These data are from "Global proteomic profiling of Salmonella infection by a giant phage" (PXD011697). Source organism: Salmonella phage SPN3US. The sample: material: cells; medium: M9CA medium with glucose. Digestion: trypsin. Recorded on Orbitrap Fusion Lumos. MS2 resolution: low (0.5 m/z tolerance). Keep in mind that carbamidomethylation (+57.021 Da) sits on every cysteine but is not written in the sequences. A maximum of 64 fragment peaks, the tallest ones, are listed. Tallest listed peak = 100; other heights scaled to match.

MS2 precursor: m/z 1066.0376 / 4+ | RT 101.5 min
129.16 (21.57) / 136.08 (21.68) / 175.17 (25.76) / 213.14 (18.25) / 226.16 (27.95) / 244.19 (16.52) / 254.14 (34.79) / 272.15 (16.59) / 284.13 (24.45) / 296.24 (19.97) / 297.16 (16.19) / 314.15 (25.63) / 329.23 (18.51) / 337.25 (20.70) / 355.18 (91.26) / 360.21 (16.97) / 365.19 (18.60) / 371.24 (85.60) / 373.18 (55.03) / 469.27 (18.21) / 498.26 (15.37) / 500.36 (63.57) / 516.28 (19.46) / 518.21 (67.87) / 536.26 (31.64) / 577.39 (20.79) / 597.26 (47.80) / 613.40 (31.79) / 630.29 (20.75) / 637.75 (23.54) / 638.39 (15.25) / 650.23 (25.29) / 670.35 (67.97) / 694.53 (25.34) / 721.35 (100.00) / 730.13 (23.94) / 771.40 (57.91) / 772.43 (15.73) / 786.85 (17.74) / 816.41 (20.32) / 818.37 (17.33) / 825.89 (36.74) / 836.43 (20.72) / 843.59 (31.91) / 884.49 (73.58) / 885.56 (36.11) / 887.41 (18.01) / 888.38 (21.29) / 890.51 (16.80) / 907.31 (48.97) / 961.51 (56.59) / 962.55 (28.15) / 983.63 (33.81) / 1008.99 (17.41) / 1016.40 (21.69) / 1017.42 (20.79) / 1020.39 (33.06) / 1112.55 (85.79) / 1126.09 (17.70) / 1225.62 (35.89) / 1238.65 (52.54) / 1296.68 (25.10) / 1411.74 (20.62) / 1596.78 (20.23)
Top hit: KPWGGAPGPLPDTLANLTPQAYNSIQYDAAHSLWNGVANR (90%)
Mods: none
Molecular formula: C192H286N54O57
Monoisotopic mass: 4260.1141 Da
Error: +1.7 ppm
Bond coverage: 16 of 39
Measured neutral mass: 4260.121 Da
Residues whose order the peaks leave open: K1-P2, W3-G4, G5-A6, P7-L10, P11-T13, L14-A15, P19-A30, S32-L33, G36-V37, A38-N39
Annotated peaks:
129.16 (21.57) (?) / 136.08 (21.68) (imm Y) / 175.17 (25.76) (y1) / 213.14 (18.25) (?) / 226.16 (27.95) (b2) / 244.19 (16.52) (?) / 254.14 (34.79) (?) / 272.15 (16.59) (y2-NH3) / 284.13 (24.45) (?) / 296.24 (19.97) (?) / 297.16 (16.19) (?) / 314.15 (25.63) (?) / 329.23 (18.51) (?) / 337.25 (20.70) (?) / 355.18 (91.26) (?) / 360.21 (16.97) (y3) / 365.19 (18.60) (?) / 371.24 (85.60) (?) / 373.18 (55.03) (?) / 469.27 (18.21) (b4) / 498.26 (15.37) (y5-H2O or a5) / 500.36 (63.57) (?) / 516.28 (19.46) (y5) / 518.21 (67.87) (?) / 536.26 (31.64) (?) / 577.39 (20.79) (y10++) / 597.26 (47.80) (b6) / 613.40 (31.79) (?) / 630.29 (20.75) (y6) / 637.75 (23.54) (b13++) / 638.39 (15.25) (?) / 650.23 (25.29) (?) / 670.35 (67.97) (?) / 694.53 (25.34) (b14++ or b7) / 721.35 (100.00) (?) / 730.13 (23.94) (b15++) / 771.40 (57.91) (?) / 772.43 (15.73) (?) / 786.85 (17.74) (b16++) / 816.41 (20.32) (y7) / 818.37 (17.33) (?) / 825.89 (36.74) (y22+++) / 836.43 (20.72) (?) / 843.59 (31.91) (b17++) / 884.49 (73.58) (?) / 885.56 (36.11) (?) / 887.41 (18.01) (?) / 888.38 (21.29) (?) / 890.51 (16.80) (?) / 907.31 (48.97) (?) / 961.51 (56.59) (b10) / 962.55 (28.15) (b10 isotope) / 983.63 (33.81) (?) / 1008.99 (17.41) (?) / 1016.40 (21.69) (y9) / 1017.42 (20.79) (?) / 1020.39 (33.06) (?) / 1112.55 (85.79) (?) / 1126.09 (17.70) (?) / 1225.62 (35.89) (?) / 1238.65 (52.54) (?) / 1296.68 (25.10) (?) / 1411.74 (20.62) (?) / 1596.78 (20.23) (?)